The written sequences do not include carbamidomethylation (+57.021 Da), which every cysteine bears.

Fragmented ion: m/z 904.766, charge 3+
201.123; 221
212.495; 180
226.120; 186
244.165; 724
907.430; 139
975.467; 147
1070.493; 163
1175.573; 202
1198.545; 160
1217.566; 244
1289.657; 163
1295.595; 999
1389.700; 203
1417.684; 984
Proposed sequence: SIGFEVQREELEPGAYNEQYEPK
Conf.: strong, 90%
PTMs: none | Theoretical neutral mass: 2711.2715 Da | Bonds covered: 7 of 22 | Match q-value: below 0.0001
Ions assigned: 1295.595 y(11), 1417.684 b(12), 244.165 y(2), 201.123 b(2), 1389.700 a(12), 1175.573 b(10), 226.120 internal PGA, 1070.493 y(8), 1198.545 y(10), 907.430 y(7)

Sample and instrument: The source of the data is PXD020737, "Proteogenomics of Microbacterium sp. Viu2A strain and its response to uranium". Source species: Microbacterium sp. Conditions of this sample: strain: Viu2A. The peptides come from proteins digested with trypsin. Instrument for these spectra: Q Exactive HF.